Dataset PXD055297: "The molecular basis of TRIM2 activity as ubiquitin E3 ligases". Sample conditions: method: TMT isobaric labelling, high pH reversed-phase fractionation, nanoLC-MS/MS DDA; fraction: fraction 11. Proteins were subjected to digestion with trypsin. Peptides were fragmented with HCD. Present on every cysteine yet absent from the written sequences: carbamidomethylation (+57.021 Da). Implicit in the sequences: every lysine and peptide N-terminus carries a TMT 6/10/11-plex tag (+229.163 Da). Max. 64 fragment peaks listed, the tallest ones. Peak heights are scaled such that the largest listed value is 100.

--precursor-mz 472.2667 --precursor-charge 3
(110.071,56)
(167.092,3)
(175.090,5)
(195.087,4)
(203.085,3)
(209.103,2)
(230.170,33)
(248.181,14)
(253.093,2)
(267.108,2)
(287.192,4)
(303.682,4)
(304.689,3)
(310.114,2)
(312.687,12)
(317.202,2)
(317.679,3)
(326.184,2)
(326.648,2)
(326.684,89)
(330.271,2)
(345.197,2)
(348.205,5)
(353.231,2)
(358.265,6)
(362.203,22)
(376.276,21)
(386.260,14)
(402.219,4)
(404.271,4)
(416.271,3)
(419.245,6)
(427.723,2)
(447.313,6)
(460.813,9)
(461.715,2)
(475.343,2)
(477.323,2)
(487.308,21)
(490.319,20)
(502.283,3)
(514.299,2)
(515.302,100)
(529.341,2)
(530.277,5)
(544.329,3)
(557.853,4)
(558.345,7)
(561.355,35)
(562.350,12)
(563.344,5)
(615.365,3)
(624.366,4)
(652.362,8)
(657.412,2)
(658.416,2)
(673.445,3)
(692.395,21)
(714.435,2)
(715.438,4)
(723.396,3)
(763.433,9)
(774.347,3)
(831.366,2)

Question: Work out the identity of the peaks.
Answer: 376.276 -> y1 | 490.319 -> y2 | 561.355 -> y3 | 692.395 -> y4 | 763.433 -> y5 | 287.192 -> b1 | 386.260 -> b2 | 515.302 -> b3 | 652.362 -> b4 | 326.684 -> b4++ | 723.396 -> b5 | 362.203 -> b5++ | 427.723 -> b6++ | 544.329 -> y3-NH3 | 317.679 -> b4-H2O++ | 358.265 -> a2 | 487.308 -> a3 | 624.366 -> a4 | 175.090 -> int. AM-CO | 203.085 -> int. AM | 209.103 -> int. HA | 267.108 -> int. EH | 110.071 -> Imm-H | 230.170 -> intact tag

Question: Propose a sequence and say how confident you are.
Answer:
- GVEHAMANK (high, 99%)

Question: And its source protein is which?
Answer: Thrombospondin-1 (Thbs1, P35441, Mus musculus), residues 633 to 641.

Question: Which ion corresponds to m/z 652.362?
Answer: m/z 652.362 is assigned as b4, that is, the first 4 residues (GVEH), charge 1+.